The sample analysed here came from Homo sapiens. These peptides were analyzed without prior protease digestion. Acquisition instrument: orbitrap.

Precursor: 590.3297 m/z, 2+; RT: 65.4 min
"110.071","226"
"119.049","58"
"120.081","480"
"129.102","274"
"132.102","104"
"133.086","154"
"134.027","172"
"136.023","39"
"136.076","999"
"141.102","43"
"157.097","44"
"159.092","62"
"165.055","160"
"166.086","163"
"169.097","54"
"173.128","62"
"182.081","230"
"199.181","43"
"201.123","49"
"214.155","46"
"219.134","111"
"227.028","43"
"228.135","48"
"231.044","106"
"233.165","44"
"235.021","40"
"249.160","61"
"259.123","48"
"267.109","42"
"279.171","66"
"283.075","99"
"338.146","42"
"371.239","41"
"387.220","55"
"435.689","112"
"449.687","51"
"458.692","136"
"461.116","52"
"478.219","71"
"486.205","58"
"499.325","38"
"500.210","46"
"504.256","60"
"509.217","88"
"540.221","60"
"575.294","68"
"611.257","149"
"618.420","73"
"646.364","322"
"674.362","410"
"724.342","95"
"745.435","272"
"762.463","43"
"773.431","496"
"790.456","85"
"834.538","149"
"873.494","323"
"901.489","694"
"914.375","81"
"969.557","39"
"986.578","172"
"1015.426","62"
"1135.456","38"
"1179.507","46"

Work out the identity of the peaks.
166.086 is y1, 279.171 is y2, 504.256 is b4, 575.294 is b5, 674.362 is b6, 773.431 is b7, 387.220 is b7++, 901.489 is b8, 157.097 is a2, 646.364 is a6, 745.435 is a7, 873.494 is a8, 228.135 is internal VQ, 120.081 is F immonium, 136.076 is Y immonium

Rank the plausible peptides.
SPYRAVVQIF - near certain

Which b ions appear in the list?
b4, b5, b6, b7 and b8.

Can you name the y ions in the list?
y1 and y2.

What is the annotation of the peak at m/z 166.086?
Peak at m/z 166.086, assigned y1: the last residue (F), charge 1+.